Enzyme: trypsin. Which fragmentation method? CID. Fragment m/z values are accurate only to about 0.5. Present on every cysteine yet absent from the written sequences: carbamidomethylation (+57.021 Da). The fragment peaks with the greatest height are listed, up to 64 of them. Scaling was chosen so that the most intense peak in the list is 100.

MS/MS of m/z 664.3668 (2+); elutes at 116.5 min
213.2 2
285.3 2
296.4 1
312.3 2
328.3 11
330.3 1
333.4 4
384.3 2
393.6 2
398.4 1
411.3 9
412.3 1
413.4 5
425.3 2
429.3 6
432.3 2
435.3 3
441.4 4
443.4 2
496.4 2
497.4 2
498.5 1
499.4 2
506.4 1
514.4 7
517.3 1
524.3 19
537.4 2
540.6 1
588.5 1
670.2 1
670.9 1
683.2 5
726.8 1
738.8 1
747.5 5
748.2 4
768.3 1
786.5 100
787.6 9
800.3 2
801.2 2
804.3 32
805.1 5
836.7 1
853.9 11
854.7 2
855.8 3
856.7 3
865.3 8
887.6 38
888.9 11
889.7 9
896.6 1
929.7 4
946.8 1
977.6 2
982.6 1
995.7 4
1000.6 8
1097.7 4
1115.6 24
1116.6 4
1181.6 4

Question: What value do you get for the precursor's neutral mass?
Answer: Result 1326.719 Da; calc: (m/z − 1.00728) × 2.

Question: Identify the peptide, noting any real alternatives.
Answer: VLDLTPEQVWK (confidence 99%)

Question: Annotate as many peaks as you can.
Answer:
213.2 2 b(2)+
285.3 2 ?
296.4 1 ?
312.3 2 ?
328.3 11 b(3)+
330.3 1 ?
333.4 4 y(2)+
384.3 2 ?
393.6 2 ?
398.4 1 ?
411.3 9 ?
412.3 1 ?
413.4 5 a(4)+
425.3 2 ?
429.3 6 ?
432.3 2 ?
435.3 3 y(7)-H2O++
441.4 4 b(4)+
443.4 2 ?
496.4 2 ?
497.4 2 ?
498.5 1 ?
499.4 2 ?
506.4 1 ?
514.4 7 a(5)+
517.3 1 ?
524.3 19 b(5)-H2O+
537.4 2 ?
540.6 1 ?
588.5 1 ?
670.2 1 ?
670.9 1 ?
683.2 5 ?
726.8 1 ?
738.8 1 ?
747.5 5 ?
748.2 4 ?
768.3 1 ?
786.5 100 y(6)+
787.6 9 y(6)+ isotope
800.3 2 ?
801.2 2 ?
804.3 32 ?
805.1 5 ?
836.7 1 ?
853.9 11 ?
854.7 2 ?
855.8 3 ?
856.7 3 ?
865.3 8 ?
887.6 38 y(7)+
888.9 11 ?
889.7 9 ?
896.6 1 ?
929.7 4 ?
946.8 1 ?
977.6 2 ?
982.6 1 ?
995.7 4 b(9)+
1000.6 8 y(8)+
1097.7 4 y(9)-H2O+
1115.6 24 y(9)+
1116.6 4 y(9)+ isotope
1181.6 4 b(10)+

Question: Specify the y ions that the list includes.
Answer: y2, y6, y7, y8 and y9.

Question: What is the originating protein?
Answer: Activator of Hsp90 ATPase homologue 1/2-like C-terminal domain-containing protein (Bd3671, Q6MH84, Bdellovibrio bacteriovorus), residues 14 to 24.